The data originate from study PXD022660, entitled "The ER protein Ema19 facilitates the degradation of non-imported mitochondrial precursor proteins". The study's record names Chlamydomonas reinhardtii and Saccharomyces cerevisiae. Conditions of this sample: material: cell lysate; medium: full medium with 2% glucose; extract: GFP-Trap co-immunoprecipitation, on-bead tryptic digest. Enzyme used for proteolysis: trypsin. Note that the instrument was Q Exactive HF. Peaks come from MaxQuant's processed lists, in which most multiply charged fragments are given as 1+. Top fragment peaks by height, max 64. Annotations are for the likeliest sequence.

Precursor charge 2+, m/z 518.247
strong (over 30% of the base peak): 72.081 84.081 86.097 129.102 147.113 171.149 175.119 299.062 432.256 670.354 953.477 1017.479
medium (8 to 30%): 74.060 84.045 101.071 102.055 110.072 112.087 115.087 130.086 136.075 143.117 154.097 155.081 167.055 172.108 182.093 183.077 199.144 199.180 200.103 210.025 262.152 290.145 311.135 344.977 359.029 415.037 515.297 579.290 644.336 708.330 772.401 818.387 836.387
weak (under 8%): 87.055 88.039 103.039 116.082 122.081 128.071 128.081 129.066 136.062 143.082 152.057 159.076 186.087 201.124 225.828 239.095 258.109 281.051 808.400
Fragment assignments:
- 432.256: y4
- 86.097: imm. L/I
- 175.119: y1
- 101.071: a1
- 262.152: y2
- 708.330: y6
- 311.135: b3-NH3
- 200.103: b2
- 84.045: imm. E-H2O
- 579.290: y5
- 182.093: b2-H2O
- 172.108: a2
- 644.336: y6-CH4SO
- 183.077: b2-NH3
- 112.087: imm. R-NH3
- 818.387: y7-H2O
- 836.387: y7
- 290.145: y5²⁺
- 102.055: imm. E
Candidate sequences:
1. QAQEM[Oxidation]GLSR 99%
PTMs: oxidation on M5 | Chemical formula: C40H70N14O16S | Calculated mass: 1034.4815 Da | Share of listed intensity explained: 29% | Neutral mass: 1034.479 Da